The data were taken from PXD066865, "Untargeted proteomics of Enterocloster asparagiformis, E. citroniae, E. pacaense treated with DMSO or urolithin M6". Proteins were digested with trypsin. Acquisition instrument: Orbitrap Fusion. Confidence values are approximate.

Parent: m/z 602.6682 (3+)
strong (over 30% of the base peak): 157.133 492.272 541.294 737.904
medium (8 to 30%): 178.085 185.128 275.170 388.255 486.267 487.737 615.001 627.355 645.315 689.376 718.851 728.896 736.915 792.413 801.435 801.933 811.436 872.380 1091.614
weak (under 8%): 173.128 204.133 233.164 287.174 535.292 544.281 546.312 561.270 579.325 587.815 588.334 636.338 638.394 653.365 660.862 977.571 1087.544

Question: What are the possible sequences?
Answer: AIFPGTQGGPLEHIIAGK
Conf.: very high

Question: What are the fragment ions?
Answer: y15++ 737.904, y15+++ 492.272, y16+++ 541.294, a2 157.133, y16++ 811.436, b2 185.128, y14++ 689.376, y3 275.170, b16++ 801.933, y11 1091.614, y15-H2O++ 728.896, y4 388.255, b5 486.267, y13++ 660.862, y6 638.394, y11++ 546.312, y2 204.133, y9 977.571